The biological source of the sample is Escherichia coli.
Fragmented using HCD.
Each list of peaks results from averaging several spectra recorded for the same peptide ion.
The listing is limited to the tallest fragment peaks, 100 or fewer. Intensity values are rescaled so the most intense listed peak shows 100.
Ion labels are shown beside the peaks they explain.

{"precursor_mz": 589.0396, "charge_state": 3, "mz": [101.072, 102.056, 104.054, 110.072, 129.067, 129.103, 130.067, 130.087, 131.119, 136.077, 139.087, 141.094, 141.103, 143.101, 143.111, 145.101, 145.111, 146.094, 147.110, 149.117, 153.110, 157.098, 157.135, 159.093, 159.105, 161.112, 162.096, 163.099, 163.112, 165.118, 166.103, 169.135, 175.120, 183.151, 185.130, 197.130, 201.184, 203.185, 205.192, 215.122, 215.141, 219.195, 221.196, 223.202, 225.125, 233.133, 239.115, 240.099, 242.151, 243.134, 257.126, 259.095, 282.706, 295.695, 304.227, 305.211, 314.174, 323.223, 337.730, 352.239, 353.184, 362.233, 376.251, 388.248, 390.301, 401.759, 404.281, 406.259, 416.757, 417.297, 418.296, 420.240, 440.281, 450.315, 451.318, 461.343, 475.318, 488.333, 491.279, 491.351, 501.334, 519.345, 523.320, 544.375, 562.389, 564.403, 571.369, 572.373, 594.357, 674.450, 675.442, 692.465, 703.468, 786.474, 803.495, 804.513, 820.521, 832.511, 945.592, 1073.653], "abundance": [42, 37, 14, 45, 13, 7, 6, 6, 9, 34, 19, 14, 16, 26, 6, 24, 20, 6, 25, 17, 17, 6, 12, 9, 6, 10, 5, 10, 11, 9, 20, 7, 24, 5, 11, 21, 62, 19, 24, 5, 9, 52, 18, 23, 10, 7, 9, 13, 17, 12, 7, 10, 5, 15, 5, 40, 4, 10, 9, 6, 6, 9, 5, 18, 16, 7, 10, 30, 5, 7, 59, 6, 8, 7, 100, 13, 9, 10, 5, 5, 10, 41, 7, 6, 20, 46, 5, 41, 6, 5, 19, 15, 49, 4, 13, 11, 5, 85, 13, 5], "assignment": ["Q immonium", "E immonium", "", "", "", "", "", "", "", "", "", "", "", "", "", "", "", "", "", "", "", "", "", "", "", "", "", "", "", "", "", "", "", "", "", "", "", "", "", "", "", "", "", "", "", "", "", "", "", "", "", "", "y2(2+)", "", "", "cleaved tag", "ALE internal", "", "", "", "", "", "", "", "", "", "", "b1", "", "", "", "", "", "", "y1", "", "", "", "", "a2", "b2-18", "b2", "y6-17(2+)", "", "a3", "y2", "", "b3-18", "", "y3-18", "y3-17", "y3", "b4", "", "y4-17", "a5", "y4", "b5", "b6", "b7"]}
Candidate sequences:
* (itraq8)-TIALELQQLK(itraq8)	99%
Modified residues: an iTRAQ 8-plex tag on the N-terminus and an iTRAQ 8-plex tag on K10; Molecular formula: C66[13C]14H141N19[15N]2O22; Calculated mass: 1764.0970 Da; Protein match: Uncharacterized ABC transporter ATP-binding protein YadG (yadG, P36879); Residues: 2-11; Organism: Escherichia coli